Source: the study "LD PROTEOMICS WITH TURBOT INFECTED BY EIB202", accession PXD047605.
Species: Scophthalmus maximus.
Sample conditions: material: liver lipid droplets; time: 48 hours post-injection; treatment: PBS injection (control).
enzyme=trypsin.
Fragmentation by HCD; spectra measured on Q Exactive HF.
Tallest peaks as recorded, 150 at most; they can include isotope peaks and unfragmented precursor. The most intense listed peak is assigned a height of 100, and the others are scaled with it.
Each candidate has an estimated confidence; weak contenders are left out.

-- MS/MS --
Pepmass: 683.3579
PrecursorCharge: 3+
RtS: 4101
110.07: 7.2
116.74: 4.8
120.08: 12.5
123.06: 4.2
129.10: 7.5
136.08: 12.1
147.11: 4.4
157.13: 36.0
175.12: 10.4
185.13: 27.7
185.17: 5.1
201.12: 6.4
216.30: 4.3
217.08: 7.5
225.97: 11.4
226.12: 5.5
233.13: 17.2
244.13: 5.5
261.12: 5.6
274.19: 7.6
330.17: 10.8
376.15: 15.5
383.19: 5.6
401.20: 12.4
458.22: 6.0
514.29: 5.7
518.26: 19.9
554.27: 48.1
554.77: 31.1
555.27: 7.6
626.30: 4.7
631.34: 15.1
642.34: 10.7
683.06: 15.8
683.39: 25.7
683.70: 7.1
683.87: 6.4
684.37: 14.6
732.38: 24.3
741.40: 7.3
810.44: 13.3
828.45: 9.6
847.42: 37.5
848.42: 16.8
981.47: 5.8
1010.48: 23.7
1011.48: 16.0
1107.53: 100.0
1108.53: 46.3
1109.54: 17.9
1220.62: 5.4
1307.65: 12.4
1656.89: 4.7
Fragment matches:
175.12 → y1 +R
274.19 → y2 +V
518.26 → y4 +DE
631.34 → y5 +L
732.38 → y6 +T
847.42 → y7 +D
1010.48 → y8 +Y
1107.53 → y9 +P
554.27 → y9++
1220.62 → y10 +L
1307.65 → y11 +S
185.13 → b2 +AI
401.20 → b4 +SE
514.29 → b5 +L
642.34 → b7 +AG
741.40 → b8 +V
828.45 → b9 +S
383.19 → b4-H2O
810.44 → b9-H2O
157.13 → a2
201.12 → internal IS
217.08 → internal SE
226.12 → internal GVS-H2O
233.13 → internal PY-CO
244.13 → internal GVS
261.12 → internal PY
330.17 → internal ISE
376.15 → internal PYD
136.08 → imm(Y)
554.77 → y9++ 13C
555.27 → y9++ 13C2
848.42 → y7 13C
1011.48 → y8 13C
1108.53 → y9 13C
Assignment: AISELAGVSLPYDTLDEVR
Confidence: 99%
Modified residues: none
Explained intensity: 79%
Cleavages seen: 14 of 18
Observed mass: 2047.052 Da
Order not fixed by the main ion series: A1-I2, S3-E4, A6-G7, D16-E17